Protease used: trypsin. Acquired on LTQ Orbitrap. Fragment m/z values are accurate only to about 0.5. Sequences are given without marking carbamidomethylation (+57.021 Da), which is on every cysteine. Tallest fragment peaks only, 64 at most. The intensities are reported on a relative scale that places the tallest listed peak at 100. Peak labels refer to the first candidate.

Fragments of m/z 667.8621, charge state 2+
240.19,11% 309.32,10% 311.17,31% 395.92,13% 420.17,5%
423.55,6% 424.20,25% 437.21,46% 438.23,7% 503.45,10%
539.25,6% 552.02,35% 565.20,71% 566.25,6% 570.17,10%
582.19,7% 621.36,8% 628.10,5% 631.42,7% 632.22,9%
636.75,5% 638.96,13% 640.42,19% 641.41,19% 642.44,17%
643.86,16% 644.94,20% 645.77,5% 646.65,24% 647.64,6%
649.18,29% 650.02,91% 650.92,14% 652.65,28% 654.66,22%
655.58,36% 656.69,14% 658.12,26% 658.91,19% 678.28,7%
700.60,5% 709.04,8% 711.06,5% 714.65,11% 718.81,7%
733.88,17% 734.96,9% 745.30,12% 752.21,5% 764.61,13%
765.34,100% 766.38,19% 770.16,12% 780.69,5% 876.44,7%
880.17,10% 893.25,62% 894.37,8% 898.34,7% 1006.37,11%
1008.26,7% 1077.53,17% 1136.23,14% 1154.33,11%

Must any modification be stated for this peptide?
Affirmative: a heavy SILAC label on R11.

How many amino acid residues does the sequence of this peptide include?
11 amino acid residues.

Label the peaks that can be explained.
437.21: y3, 565.20: y4, 678.28: y5, 765.34: y6, 893.25: y7, 1006.37: y8, 1077.53: y9, 539.25: y9²⁺, 570.17: b5, 898.34: b8, 420.17: y3-NH3, 876.44: y7-NH3, 311.17: b3-H2O, 424.20: b4-H2O, 752.21: b7-H2O, 438.23: y3 isotope, 566.25: y4 isotope, 766.38: y6 isotope, 894.37: y7 isotope

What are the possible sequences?
EQALQSLQQQR(+6.02) [near certain]

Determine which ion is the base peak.
That's y6 at m/z 765.34, in other words the last 6 residues (SLQQQR), charge 1+.

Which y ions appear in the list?
y3, y4, y5, y6, y7, y8 and y9.